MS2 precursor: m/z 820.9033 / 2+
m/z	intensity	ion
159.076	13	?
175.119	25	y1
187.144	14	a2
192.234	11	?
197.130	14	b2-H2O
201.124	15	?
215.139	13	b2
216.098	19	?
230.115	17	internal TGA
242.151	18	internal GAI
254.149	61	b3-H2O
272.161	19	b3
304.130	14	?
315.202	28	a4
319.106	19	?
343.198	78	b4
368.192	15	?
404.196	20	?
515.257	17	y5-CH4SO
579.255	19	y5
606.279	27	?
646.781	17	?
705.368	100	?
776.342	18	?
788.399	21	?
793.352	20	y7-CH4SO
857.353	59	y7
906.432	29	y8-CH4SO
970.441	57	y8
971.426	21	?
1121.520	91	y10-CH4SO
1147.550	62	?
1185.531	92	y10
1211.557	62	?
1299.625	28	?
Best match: LTGAISQLYDEM(ox)AGR
Confidence in the match: almost certain
Modifications: oxidation on M12
Formula: C69H113N19O25S
Calculated mass: 1639.7876 Da
Mass error: +2.7 ppm
From protein: 60S ribosomal protein L18a (RL18a, B8BZG7)
Observed mass: 1639.792 Da

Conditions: The study asks how marine diatoms respond at the proteome level to scarce zinc and cobalt, and identifies two Zn/Co responsive proteins (ZCRP-A and ZCRP-B). In this dataset, Thalassiosira pseudonana cultures grown with added zinc (no cobalt) or with a range of added cobalt (no zinc) were analysed by label-free global proteomics. Experimental condition: organism: Thalassiosira pseudonana; strain: CCMP1335; material: whole cells; treatment: cobalt added (no zinc); time: log phase; medium: EDTA-buffered trace metal seawater medium. The protein sample was treated with trypsin for digestion. The measurements were made on Q Exactive.